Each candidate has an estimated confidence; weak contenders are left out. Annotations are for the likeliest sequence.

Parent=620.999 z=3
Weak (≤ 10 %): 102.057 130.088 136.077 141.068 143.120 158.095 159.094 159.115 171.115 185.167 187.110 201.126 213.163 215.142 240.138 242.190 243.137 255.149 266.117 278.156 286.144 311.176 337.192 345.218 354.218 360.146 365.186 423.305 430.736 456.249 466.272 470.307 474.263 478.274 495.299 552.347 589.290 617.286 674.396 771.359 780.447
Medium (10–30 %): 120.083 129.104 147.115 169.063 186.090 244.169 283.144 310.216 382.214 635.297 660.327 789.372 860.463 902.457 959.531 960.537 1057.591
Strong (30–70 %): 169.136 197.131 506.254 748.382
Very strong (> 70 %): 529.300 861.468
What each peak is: 789.372 = y7, 660.327 = y6, 244.169 = y2, 860.463 = b8, 129.104 = y1-H2O, 902.457 = y8, 120.083 = F immonium, 959.531 = b9, 147.115 = y1, 589.290 = y5, 345.218 = y3, 130.088 = y1-NH3, 771.359 = y7-H2O, 430.736 = b8++, 474.263 = y4, 102.057 = E immonium, 674.396 = b6, 286.144 = y5-H2O++, 242.190 = b2, 470.307 = b4, 456.249 = y4-H2O
Possible sequences:
  LKEVGFADVLEADETPK: 0.99
Modifications: none | Monoisotopic mass: 1859.9517 Da | Share of listed intensity explained: 22% | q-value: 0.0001 | From protein: DUF4479 and tRNA-binding domain-containing protein (RAK27_15670, A0AAW9JXQ9) | Location: 79-95 | Organism: Carnobacterium maltaromaticum | Neutral mass: 1859.975 Da | Order taken from the database: L1-K2, E3-V4, G5-F6, A7-D8
Probably mixed in: ANPVILEPMMK, charge 2, m/z 621.84; its peaks: 186.090 = b2, 278.156 = y2, 283.144 = b3, 382.214 = b4, 495.299 = b5, 506.254 = y4, 635.297 = y5, 748.382 = y6, 861.468 = y7, 960.537 = y8, 1057.591 = y9

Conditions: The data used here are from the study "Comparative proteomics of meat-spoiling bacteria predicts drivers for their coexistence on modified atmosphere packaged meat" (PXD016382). Experimental condition: material: bacterial cells; medium: meat simulation medium; time: exponential growth phase. Proteolysis: trypsin. How were the spectra acquired? On Q Exactive HF-X, using HCD.